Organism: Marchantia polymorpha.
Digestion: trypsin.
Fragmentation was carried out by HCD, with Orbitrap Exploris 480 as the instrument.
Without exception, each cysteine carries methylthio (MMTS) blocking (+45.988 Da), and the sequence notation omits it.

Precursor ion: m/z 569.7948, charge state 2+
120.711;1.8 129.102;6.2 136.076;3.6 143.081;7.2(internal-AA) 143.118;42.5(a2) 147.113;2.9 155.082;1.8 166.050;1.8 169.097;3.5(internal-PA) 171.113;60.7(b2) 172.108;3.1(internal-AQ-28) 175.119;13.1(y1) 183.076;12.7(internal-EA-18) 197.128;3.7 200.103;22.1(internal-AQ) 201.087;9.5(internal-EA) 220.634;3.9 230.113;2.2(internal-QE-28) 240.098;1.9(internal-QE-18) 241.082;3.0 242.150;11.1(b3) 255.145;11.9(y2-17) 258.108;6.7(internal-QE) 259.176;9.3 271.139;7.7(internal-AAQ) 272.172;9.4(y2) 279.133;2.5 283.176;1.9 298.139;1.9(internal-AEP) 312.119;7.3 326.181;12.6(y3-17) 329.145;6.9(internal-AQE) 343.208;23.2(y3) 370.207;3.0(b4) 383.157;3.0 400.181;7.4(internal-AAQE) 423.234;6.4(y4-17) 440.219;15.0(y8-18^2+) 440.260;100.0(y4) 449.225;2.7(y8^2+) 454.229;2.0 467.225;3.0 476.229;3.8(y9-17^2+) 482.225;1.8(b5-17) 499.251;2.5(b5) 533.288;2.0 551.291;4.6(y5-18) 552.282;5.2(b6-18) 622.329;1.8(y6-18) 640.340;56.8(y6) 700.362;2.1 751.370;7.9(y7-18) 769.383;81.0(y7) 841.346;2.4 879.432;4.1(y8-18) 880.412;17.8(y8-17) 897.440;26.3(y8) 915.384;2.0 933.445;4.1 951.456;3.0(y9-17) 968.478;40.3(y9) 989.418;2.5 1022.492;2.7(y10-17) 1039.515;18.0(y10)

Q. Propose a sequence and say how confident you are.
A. VAAQEAEPAPR
Estimated confidence: 0.99

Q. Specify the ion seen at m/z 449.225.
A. The peak at m/z 449.225 comes from y8^2+, that is, the last 8 residues (QEAEPAPR), charge 2+.